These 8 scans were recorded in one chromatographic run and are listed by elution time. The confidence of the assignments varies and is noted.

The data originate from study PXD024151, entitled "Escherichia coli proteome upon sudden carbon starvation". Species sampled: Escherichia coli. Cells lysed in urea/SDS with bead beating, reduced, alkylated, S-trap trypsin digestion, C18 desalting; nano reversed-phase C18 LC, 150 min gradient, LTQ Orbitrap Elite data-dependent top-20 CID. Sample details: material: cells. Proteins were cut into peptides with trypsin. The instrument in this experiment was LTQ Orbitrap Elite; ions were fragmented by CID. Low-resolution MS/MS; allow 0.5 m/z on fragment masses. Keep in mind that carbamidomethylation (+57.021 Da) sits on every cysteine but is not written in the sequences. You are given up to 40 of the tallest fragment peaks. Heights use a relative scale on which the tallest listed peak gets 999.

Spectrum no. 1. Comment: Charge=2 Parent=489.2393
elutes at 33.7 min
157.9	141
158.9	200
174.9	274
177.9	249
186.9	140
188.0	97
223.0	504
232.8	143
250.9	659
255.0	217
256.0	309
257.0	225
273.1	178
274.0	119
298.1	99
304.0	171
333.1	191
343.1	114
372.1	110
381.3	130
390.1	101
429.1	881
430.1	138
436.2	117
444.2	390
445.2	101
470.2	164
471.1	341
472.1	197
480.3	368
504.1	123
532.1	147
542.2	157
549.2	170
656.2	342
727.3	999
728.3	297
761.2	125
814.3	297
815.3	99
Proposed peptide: YSANLGAN(-17.03)GK [0.70]
Ions assigned:
- a2+, 223.0
- b2+, 250.9
- b3-H2O+, 304.0
- y4+, 372.1
- y5+, 429.1
- y5+ isotope, 430.1
- b4+, 436.2
- prec-H2O++, 480.3
- b5-NH3+, 532.1
- y6+, 542.2
- b5+, 549.2
- y7+, 656.2
- y8+, 727.3
- y8+ isotope, 728.3
- y9+, 814.3
- y9+ isotope, 815.3

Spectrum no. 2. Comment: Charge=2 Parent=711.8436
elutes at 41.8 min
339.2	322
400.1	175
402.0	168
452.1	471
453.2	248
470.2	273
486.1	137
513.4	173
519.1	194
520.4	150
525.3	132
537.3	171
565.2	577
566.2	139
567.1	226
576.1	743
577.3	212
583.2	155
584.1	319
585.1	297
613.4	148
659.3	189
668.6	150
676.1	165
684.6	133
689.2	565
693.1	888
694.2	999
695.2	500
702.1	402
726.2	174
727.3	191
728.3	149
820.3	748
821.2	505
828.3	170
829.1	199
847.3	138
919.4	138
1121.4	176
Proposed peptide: NGETTVMIGNSGNK selected as M+1 [0.99]
Cleavages seen: 7 of 13
Ions assigned:
- b4+, 402.0
- b5-NH3+, 486.1
- y5+, 519.1
- y6+, 576.1
- y6+ isotope, 577.3
- b6-H2O+, 584.1
- y7+, 689.2
- prec-H2O++, 702.1
- y8+, 820.3
- y8+ isotope, 821.2
- b8-H2O+, 828.3
- y9+, 919.4
- y11+, 1121.4

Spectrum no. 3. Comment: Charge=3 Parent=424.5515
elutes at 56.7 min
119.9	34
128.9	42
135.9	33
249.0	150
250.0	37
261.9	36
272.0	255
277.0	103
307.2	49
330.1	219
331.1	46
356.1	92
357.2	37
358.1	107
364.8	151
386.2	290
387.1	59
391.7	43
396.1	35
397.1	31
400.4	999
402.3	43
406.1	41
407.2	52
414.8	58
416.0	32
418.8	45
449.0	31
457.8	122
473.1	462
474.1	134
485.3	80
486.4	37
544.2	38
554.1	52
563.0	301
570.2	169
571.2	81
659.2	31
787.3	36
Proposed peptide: FN(-17.03)IDADKVNPR [0.65]
Ions assigned:
- y2+, 272.0
- y5++, 307.2
- a3+ or b6++, 330.1
- b3+, 358.1
- y6++, 364.8
- y3+, 386.2
- y3+ isotope, 387.1
- y7++, 400.4
- y8++, 457.8
- b4+, 473.1
- b4+ isotope, 474.1
- y4+, 485.3
- b5+, 544.2
- y10++, 563.0
- b6+, 659.2
- b7+, 787.3

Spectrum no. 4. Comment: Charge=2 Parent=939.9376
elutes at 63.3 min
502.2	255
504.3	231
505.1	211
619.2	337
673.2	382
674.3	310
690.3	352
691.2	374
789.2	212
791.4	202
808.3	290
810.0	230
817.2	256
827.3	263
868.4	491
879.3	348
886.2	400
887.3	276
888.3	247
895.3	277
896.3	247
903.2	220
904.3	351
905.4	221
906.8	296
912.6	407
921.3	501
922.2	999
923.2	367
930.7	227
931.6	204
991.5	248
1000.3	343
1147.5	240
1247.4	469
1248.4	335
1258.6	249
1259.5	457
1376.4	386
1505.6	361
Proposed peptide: MIQ(+0.98)EQTMLNVADNSGAR [0.15]; or MIQEQTMLNVADNSGAR selected as M+1 [0.10]; or MIQEQ(+0.98)TMLNVADNSGAR [0.05]
Ions assigned (best match):
- y5+, 504.3
- y6+, 619.2
- y7+, 690.3
- y8+, 789.2
- y9+, 903.2
- prec-H2O++, 930.7
- y11+, 1147.5
- y13+, 1376.4
- y14+, 1505.6

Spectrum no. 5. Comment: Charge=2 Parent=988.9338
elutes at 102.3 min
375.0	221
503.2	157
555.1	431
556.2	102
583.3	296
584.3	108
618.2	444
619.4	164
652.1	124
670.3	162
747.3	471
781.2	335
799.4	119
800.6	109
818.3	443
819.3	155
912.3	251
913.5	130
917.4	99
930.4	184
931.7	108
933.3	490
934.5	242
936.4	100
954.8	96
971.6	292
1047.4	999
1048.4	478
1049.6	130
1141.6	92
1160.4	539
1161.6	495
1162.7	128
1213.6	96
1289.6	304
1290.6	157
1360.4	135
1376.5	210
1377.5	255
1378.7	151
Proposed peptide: EIGN(-17.03)GFSELNDAEDQAER [0.70]
Ions assigned:
- y3+, 375.0
- y4+, 503.2
- b6-H2O+, 583.3
- y5+, 618.2
- y5+ isotope, 619.4
- b7-H2O+, 670.3
- y6+, 747.3
- b8-H2O+, 799.4
- y7+, 818.3
- y7+ isotope, 819.3
- b9-H2O+, 912.3
- b9-H2O+ isotope, 913.5
- b9+, 930.4
- y8+, 933.3
- y8+ isotope, 934.5
- y9+, 1047.4
- y9+ isotope, 1048.4
- y10+, 1160.4
- b12-NH3+, 1213.6
- y11+, 1289.6
- y11+ isotope, 1290.6
- y12+, 1376.5

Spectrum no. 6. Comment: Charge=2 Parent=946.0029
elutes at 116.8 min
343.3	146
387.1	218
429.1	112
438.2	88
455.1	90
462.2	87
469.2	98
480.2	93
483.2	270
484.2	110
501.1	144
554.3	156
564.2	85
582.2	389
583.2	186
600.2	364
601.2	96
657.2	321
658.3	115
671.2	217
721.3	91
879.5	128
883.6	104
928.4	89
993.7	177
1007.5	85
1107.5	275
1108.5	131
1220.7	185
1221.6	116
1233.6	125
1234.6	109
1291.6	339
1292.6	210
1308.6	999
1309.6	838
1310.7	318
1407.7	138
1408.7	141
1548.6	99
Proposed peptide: (+27.99)-NMINVALNNGTLQHPVK [0.80]
Ions assigned:
- y3+, 343.3
- b3+, 387.1
- y4-H2O+, 462.2
- y4+, 480.2
- b4-H2O+, 483.2
- b4+, 501.1
- y10++, 554.3
- b5-H2O+, 582.2
- b5+, 600.2
- b5+ isotope, 601.2
- b6+, 671.2
- y6+, 721.3
- y8+, 879.5
- y9+, 993.7
- y10+, 1107.5
- y10+ isotope, 1108.5
- y11+, 1220.7
- y11+ isotope, 1221.6
- y12+, 1291.6
- y12+ isotope, 1292.6
- b14+, 1548.6

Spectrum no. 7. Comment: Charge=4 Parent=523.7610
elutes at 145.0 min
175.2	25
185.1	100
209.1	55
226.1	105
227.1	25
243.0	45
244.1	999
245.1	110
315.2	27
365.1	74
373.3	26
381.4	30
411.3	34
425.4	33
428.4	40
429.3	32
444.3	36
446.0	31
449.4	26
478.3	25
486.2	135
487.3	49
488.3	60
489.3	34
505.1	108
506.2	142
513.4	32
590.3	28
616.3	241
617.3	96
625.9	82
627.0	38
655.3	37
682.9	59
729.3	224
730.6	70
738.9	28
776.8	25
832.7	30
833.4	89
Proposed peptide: IADQISDAVLDAILEQDPK + a calcium ion in place of two protons (+37.947 Da) (site open) [0.40]
Ions assigned:
- b2+, 185.1
- y2-H2O+, 226.1
- y2+, 244.1
- b4+, 428.4
- y5+, 616.3
- y5+ isotope, 617.3
- b12++, 625.9
- y6+, 729.3
- b14++, 738.9
- y15++, 833.4

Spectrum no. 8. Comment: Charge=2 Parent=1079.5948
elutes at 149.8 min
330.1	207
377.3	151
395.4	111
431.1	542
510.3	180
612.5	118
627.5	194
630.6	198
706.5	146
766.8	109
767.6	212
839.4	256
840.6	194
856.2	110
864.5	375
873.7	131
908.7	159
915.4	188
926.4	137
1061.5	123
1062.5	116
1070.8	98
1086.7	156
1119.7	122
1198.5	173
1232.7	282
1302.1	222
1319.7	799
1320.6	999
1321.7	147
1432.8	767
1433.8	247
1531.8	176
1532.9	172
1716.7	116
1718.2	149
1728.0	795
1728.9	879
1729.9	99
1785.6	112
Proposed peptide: (+27.99)-STLTPVVISNMDEIKELIK [0.40]
Ions assigned:
- b3+, 330.1
- b4+, 431.1
- b5-H2O+, 510.3
- b6+, 627.5
- b8+, 839.4
- y15++, 864.5
- b9+, 926.4
- prec-H2O++, 1070.8
- y10+, 1232.7
- y11+, 1319.7
- y12+, 1432.8
- y12+ isotope, 1433.8
- y13+, 1531.8
- y13+ isotope, 1532.9
- y15+, 1728.0
- y15+ isotope, 1728.9